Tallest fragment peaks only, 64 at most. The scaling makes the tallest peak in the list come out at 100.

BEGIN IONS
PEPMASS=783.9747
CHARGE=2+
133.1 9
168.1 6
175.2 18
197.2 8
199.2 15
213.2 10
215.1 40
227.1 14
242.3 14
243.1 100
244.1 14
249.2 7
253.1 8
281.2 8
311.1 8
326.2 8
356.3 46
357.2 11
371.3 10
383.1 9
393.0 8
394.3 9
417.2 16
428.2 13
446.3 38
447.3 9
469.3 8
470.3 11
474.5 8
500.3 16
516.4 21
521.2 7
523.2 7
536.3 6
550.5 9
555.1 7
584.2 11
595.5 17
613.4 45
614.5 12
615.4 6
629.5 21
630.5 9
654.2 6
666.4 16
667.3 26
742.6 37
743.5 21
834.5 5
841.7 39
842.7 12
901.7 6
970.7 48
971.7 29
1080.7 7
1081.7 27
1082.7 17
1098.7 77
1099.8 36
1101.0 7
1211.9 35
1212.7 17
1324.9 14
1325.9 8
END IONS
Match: LELLQEVIIVLER
Confidence in the match: confident
Modifications: none | Molecular formula: C72H127N17O21 | Error: -2.8 ppm | Matched intensity: 62% | Backbone bonds with an ion: 10 of 12 | Species: Homo sapiens | Measured neutral mass: 1565.935 Da | Specificity: one end was not made by the enzyme
Fragment matches:
- y_1, 175.2
- a_2, 215.1
- b_2, 243.1
- b_3, 356.3
- b_3 M+1, 357.2
- y_3, 417.2
- b_4, 469.3
- y_4, 516.4
- y_5, 629.5
- y_5 M+1, 630.5
- y_11-H2O^2, 654.2
- y_6, 742.6
- y_6 M+1, 743.5
- y_7, 841.7
- y_7 M+1, 842.7
- y_8, 970.7
- y_8 M+1, 971.7
- y_9-H2O, 1080.7
- y_9-NH3, 1081.7
- y_9-NH3 M+1, 1082.7
- y_9, 1098.7
- y_9 M+1, 1099.8
- y_10, 1211.9
- y_10 M+1, 1212.7
- y_11, 1324.9
- y_11 M+1, 1325.9

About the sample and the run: This one is from Homo sapiens. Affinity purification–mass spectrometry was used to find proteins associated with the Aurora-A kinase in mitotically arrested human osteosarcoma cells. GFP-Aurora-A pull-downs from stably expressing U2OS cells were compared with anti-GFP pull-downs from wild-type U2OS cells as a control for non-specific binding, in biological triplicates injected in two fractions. Sample details: strain: U2OS; material: whole cell extract; treatment: paclitaxel (mitotic arrest); dose: 1 µg/ml; time: 18 h; extract: anti-GFP affinity purification, on-bead digest. Cleavage enzyme: trypsin. Recorded on Orbitrap Fusion. Fragments were measured at unit resolution, so match them within 0.5 m/z.